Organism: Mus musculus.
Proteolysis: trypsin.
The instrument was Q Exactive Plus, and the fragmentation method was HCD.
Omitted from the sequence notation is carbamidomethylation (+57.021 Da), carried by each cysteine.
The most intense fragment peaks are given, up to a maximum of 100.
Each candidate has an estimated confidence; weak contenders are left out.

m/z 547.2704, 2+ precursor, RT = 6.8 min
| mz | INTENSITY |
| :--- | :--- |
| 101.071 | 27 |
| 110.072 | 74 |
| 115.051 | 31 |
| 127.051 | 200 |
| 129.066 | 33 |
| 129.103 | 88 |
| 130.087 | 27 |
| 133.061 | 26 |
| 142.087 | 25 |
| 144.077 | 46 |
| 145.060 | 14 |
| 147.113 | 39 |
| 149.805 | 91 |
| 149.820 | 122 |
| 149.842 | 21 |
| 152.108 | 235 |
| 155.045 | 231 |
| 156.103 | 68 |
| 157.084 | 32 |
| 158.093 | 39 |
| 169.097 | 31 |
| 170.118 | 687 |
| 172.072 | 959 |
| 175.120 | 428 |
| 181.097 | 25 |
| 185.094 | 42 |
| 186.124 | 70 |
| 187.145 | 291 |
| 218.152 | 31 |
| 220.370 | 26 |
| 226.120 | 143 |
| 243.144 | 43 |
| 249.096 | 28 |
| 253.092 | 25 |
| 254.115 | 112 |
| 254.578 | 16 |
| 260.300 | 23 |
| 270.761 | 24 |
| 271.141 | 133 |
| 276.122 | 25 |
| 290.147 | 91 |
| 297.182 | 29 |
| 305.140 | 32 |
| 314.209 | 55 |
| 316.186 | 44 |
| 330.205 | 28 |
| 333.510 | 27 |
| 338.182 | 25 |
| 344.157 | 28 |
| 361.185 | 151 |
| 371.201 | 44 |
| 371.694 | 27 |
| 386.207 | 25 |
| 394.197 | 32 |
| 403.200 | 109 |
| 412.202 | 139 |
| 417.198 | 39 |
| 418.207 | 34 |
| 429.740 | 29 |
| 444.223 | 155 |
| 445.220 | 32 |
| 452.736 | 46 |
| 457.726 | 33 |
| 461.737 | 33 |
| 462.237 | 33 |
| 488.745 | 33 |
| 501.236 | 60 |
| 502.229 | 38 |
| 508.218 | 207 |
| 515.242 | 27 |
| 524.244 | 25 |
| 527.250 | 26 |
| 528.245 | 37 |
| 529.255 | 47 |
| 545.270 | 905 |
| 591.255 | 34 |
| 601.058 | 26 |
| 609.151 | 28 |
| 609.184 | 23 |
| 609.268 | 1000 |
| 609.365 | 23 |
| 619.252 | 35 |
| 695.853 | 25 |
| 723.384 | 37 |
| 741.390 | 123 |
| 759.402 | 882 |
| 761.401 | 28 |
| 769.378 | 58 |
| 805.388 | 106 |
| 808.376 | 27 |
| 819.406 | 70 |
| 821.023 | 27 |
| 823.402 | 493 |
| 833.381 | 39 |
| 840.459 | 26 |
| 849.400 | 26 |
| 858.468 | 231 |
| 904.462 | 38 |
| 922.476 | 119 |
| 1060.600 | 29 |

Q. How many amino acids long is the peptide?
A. 9 residues in total.

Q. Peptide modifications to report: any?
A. Yes, it carries hydroxyisobutyrylation on K4 and oxidation on M6.

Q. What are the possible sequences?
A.
#1 GNVK(hib)TM(ox)ADR, 90%

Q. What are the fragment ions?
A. 175.12 is y1 | 290.15 is y2 | 361.19 is y3 | 508.22 is y4 | 609.27 is y5 | 305.14 is y5^2 | 823.40 is y6 | 412.20 is y6^2 | 922.48 is y7 | 461.74 is y7^2 | 172.07 is b2 | 271.14 is b3 | 243.14 is b4^2 | 158.09 is y1-NH3 | 344.16 is y3-NH3 | 444.22 is y4-CH4SO | 545.27 is y5-CH4SO | 591.26 is y5-H2O | 759.40 is y6-CH4SO | 805.39 is y6-H2O | 403.20 is y6-H2O^2 | 858.47 is y7-CH4SO | 904.46 is y7-H2O | 429.74 is y7-CH4SO^2 | 452.74 is y7-H2O^2 | 155.05 is b2-NH3 | 254.12 is b3-NH3 | 144.08 is a2 | 314.21 is VK(hib) internal | 316.19 is K(hib)T internal | 462.24 is y7^2+i

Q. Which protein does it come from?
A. Aspartate aminotransferase, cytoplasmic (Got1, P05201), residues 322 to 330.

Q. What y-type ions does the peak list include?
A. y1, y2, y3, y4, y5, y6 and y7.

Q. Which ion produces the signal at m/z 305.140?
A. The peak at m/z 305.140 is y5^2: the last 5 residues (TMADR), charge 2+.